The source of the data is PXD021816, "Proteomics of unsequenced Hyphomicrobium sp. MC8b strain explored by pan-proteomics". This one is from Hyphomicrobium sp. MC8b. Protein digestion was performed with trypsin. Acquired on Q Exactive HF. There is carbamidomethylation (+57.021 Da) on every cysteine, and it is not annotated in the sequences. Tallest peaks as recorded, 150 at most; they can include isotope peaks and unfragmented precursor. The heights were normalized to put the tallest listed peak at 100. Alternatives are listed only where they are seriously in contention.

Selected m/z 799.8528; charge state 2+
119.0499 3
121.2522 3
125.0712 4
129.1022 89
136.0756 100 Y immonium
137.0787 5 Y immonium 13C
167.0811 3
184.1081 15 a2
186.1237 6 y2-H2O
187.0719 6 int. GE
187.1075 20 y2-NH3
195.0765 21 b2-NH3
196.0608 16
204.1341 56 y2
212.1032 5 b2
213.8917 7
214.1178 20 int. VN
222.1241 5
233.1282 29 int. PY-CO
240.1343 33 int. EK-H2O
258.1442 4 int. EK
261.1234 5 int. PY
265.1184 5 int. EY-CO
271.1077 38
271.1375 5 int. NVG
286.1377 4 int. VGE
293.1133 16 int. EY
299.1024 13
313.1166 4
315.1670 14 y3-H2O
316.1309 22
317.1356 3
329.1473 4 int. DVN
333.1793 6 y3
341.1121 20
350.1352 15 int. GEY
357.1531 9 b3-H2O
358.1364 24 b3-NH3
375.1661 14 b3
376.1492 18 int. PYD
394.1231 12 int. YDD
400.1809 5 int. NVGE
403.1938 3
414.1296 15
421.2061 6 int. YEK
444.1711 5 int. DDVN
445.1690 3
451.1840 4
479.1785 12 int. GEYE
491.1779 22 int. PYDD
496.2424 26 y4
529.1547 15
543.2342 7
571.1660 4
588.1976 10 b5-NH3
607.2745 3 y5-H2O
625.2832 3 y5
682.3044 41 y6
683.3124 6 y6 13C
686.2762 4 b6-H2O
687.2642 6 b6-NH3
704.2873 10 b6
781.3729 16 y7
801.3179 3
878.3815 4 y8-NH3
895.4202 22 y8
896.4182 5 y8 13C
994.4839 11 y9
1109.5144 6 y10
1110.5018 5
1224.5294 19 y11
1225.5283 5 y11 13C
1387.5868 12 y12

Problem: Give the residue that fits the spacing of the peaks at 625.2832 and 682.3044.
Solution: A residue mass of 57.0215, that of glycine (G), matches the observed gap of 57.0212.

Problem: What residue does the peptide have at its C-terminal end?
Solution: The residue is glycine (G).

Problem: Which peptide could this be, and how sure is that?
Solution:
1. NPYDDVNVGEYEKG (99%)